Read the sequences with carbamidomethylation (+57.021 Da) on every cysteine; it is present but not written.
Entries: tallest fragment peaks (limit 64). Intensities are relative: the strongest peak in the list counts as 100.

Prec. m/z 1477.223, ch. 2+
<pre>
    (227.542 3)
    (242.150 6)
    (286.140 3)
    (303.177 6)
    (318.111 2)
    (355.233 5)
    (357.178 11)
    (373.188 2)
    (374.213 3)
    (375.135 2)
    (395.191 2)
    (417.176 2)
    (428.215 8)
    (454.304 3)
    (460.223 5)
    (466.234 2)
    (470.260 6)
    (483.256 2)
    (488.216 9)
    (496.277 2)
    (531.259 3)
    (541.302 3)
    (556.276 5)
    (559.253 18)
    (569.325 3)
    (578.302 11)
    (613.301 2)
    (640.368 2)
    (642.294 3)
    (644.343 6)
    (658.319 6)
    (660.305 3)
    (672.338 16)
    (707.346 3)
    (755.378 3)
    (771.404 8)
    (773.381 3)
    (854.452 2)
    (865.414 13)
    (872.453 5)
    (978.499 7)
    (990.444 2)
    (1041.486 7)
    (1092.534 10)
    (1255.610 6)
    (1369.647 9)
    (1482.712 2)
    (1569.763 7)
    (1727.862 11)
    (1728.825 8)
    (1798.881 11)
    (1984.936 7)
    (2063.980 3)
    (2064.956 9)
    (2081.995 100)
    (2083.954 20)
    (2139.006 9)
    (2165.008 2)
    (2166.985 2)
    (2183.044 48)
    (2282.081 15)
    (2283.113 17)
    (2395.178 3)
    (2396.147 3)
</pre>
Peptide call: MADGLALVTPGEAGTSLNYNLGTEGFAGAR
Match probability: 99%
Modifications: none | Formula: C127H201N35O44S | Calculated monoisotopic mass: 2952.4287 Da | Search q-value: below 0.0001 | Source protein: Receptor family ligand-binding protein (MXAN_1262, Q1DCV4) | Residues: 396-425 | Neutral mass: 2952.431 Da
Assigned peaks: 2081.995 [y(21)], 2183.044 [y(22)], 559.253 [b(6)], 672.338 [b(7)], 2282.081 [y(23)], 865.414 [y(9)], 578.302 [y(6)], 1798.881 [y(18)], 357.178 [int ADGL], 1092.534 [y(11)], 1369.647 [y(13)], 2064.956 [y(21)-NH3], 488.216 [b(5)], 771.404 [b(8)], 1569.763 [y(15)], 1984.936 [y(20)], 1041.486 [y(21)^2], 978.499 [y(10)], 1255.610 [y(12)], 242.150 [int GLA], 644.343 [a(7)], 303.177 [y(3)], 355.233 [int GLAL], 460.223 [a(5)], 872.453 [b(9)], 531.259 [a(6)], 286.140 [int DGL], 374.213 [y(4)], 2063.980 [y(21)-H2O], 2395.178 [y(24)], 707.346 [y(7)], 318.111 [b(3)], 854.452 [b(9)-H2O], 375.135 [b(4)], 2165.008 [y(22)-H2O], 1482.712 [y(14)]

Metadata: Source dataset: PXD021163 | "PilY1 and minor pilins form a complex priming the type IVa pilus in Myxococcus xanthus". Derived from Myxococcus xanthus DK 1622. Cleavage enzyme: trypsin. The measurements were made on Q Exactive.